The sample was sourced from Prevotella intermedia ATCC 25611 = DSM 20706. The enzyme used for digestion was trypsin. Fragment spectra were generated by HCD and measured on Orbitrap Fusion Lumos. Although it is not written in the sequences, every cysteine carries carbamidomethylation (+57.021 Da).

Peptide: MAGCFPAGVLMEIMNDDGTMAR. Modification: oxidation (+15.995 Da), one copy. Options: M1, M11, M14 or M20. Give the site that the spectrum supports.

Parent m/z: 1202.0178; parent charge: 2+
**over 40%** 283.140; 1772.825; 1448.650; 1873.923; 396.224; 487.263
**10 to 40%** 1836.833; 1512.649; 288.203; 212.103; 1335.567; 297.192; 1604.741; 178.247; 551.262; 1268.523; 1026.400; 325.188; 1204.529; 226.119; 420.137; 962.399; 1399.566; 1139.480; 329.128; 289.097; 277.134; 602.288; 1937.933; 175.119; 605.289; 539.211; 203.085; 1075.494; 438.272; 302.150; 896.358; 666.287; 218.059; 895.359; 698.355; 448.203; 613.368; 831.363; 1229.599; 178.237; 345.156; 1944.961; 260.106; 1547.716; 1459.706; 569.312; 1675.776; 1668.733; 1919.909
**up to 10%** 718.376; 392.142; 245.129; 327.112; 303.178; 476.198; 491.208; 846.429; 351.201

The site is M20: MAGCFPAGVLMEIMNDDGTM(+15.99)AR. M20 accounts for y5 at 551.262, y6 at 666.287 and y8 at 895.359, which M14 cannot do. The site that agrees with y5 at 551.262, y9 at 1026.400 and y11 at 1268.523 is M20 and not M11. Ion(s) y5 at 551.262, y13 at 1512.649 and y17 at 1836.833: match for M20, no match for M1.

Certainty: near certain, 99%
Fragment annotation:
175.12 y1 +R
551.26 y5
666.29 y6 +D
895.36 y8 +ND
1026.40 y9 +M
1139.48 y10 +I
1268.52 y11 +E
1399.57 y12 +M
1512.65 y13 +L
1668.73 y15 +GV
1836.83 y17 +PA
203.09 b2 +MA
260.11 b3 +G
420.14 b4 +C
487.26 y5-CH4SO
602.29 y6-CH4SO
831.36 y8-CH4SO
962.40 y9-CH4SO
1204.53 y11-CH4SO
1335.57 y12-CH4SO
1448.65 y13-CH4SO
1547.72 y14-CH4SO
1604.74 y15-CH4SO
1675.78 y16-CH4SO
1772.83 y17-CH4SO
1919.91 y18-CH4SO
392.14 a4
226.12 int PAG
289.10 int AGC
325.19 int PAGV
438.27 int PAGVL
476.20 int CFPA
569.31 int PAGVLM
896.36 y8 isotope